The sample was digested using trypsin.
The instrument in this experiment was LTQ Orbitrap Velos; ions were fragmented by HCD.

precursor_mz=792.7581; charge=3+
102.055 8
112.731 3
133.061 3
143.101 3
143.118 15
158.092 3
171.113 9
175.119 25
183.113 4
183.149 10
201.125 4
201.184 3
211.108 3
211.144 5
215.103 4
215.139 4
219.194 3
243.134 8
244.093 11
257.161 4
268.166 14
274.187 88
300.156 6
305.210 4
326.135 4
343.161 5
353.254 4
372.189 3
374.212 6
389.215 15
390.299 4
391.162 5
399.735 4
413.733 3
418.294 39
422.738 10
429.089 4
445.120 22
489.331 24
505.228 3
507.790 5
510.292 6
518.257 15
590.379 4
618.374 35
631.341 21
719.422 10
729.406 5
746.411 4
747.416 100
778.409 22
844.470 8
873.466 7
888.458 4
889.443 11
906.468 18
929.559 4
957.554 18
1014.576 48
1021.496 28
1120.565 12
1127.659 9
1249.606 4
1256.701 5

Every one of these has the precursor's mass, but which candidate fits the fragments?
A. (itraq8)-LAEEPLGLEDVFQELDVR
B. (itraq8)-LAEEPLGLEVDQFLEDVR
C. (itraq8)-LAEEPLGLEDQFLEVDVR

Choice B, (itraq8)-LAEEPLGLEVDQFLEDVR. Matched fragment ions of the b and y series: 16 for A, 19 for B and 14 for C.

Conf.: firm, 99%
Annotation: y(1) = 175.12 | y(2) = 274.19 | y(3) = 389.22 | y(4) = 518.26 | y(5) = 631.34 | y(6) = 778.41 | y(7) = 906.47 | y(8) = 1021.50 | y(9) = 1120.57 | y(10) = 1249.61 | b(1) = 418.29 | b(2) = 489.33 | b(3) = 618.37 | b(4) = 747.42 | b(5) = 844.47 | b(6) = 957.55 | b(7) = 1014.58 | b(8) = 1127.66 | b(9) = 1256.70 | y(1)-NH3 = 158.09 | y(2)-NH3 = 257.16 | y(3)-NH3 = 372.19 | y(7)-H2O = 888.46 | y(7)-NH3 = 889.44 | b(4)-H2O = 729.41 | a(1) = 390.30 | a(3) = 590.38 | a(4) = 719.42 | a(6) = 929.56 | int. LG-CO = 143.12 | int. LG = 171.11 | int. PL-CO = 183.15 | int. PL = 211.14 | int. VD = 215.10 | int. LE-CO = 215.14 | int. LE = 243.13 | int. DQ = 244.09 | int. PLG = 268.17 | int. GLE = 300.16 | int. VDQ = 343.16 | int. DQF = 391.16 | int. FLED = 505.23 | int. PLGLE = 510.29 | E immonium = 102.06 | whole tag = 305.21